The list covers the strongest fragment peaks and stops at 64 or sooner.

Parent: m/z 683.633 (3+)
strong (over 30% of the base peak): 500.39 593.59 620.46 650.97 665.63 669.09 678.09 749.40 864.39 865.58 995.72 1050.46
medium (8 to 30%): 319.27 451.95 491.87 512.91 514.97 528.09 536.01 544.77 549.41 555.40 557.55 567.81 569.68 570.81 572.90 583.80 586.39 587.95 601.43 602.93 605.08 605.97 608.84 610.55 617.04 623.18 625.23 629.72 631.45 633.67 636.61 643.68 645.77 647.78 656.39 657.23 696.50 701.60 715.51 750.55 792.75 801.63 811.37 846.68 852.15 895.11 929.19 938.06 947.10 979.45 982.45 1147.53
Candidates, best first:
1) RAEREAGGGDADDEATEGSR, probability 99%
Mods: none; Calculated mass: 2047.8791 Da; Bond coverage: 10 of 19; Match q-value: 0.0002; Order not fixed by the main ion series: A2-A6, G7-D10, G18-R20
What each peak is:
319.27  y3
500.39  b10^2
536.01  b11^2
549.41  y5
593.59  b12^2
620.46  y6
650.97  b13^2
669.09  y14^2
715.51  b14^2
749.40  y7
750.55  y7 iso1
801.63  b16^2
864.39  y8
938.06  b19^2 or y19-18^2
947.10  y19^2
979.45  y9
1050.46  y10

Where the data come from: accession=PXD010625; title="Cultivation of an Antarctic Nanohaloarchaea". Conditions of this sample: run type: fraction series; organism: Candidatus Nanohaloarchaeum antarcticus with Halorubrum lacusprofundi (enrichment co-culture); material: cells (whole cell protein extract); extract: SDS-PAGE gel slice, in-gel trypsin digest; fraction: gel slice 52-95 kDa. Protein cleavage by trypsin. The experiment used Orbitrap Fusion Lumos as its mass spectrometer. Fragment m/z values are accurate only to about 0.5.